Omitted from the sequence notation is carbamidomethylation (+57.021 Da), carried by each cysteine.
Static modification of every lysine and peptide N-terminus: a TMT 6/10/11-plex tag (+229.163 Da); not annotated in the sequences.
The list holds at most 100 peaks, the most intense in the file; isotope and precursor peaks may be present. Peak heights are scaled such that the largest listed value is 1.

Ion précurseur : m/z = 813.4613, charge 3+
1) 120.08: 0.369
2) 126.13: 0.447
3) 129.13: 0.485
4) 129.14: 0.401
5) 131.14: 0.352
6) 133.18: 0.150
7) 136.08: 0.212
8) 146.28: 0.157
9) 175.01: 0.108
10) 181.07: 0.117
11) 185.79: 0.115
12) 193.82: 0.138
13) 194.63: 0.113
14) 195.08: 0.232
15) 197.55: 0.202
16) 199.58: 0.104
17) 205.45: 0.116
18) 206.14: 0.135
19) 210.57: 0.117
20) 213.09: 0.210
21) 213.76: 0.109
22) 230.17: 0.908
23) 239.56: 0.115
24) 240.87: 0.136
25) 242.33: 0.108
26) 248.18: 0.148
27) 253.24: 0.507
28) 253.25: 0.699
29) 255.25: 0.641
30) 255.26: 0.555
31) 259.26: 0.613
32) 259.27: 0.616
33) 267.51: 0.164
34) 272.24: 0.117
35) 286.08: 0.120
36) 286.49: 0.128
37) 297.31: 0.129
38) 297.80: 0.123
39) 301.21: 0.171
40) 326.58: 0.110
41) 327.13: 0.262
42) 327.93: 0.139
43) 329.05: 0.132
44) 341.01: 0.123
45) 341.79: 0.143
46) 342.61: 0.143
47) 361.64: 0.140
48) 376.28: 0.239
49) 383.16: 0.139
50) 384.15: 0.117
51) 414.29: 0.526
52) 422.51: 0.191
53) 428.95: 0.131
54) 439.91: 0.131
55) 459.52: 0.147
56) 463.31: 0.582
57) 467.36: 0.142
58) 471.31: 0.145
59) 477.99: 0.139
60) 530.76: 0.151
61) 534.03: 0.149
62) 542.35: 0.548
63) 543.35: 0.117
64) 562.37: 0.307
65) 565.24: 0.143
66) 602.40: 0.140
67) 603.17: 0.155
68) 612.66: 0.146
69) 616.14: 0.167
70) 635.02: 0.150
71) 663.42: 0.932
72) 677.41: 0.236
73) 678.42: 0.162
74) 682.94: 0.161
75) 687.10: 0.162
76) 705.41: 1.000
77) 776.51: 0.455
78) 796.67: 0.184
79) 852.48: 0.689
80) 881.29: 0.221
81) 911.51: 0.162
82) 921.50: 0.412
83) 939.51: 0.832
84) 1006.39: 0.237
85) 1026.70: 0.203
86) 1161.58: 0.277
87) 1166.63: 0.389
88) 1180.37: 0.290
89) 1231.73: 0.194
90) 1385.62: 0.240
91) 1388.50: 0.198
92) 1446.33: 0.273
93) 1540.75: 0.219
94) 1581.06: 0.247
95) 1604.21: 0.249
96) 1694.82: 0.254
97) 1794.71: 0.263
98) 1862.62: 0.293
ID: ALQYFSINPDNGLITVSK (prob. 99%)
Mods: only the fixed ones | Formula: C106[13C]8H182N24[15N]2O32 | Precursor error: -0.1 ppm | Matched intensity: 44% | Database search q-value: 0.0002 | Source protein: Protocadherin Fat 4 (MGAL_10B050667, A0A8B6C553) | Position in protein: 1343-1360 | Taxon: Mytilus galloprovincialis
Identified fragments:
imm F	120.08
reporter ion	126.13
reporter ion	129.13
reporter ion	129.14
reporter ion	131.14
imm Y	136.08
tag ion	230.17
b1	301.21
NPD internal	327.13
y1	376.28
PDNG internal	384.15
b2	414.29
y2	463.31
b3	542.35
b3 M+1	543.35
y3	562.37
y4	663.42
a4	677.41
a4 M+1	678.42
b4	705.41
y5	776.51
b5	852.48
a6	911.51
b6-18	921.50
b6	939.51
b8	1166.63

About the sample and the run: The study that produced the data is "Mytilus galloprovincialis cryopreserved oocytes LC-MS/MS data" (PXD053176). The sample originates from Mytilus galloprovincialis. The sample: material: oocytes; multiplexed conditions: seawater control, DMSO 1.5 M, ethylene glycol 1.5 M, each cryoprotectant with flash freezing or monitored slow freezing; fraction: 7. Digestion was done with trypsin. Acquisition instrument: LTQ Orbitrap Elite.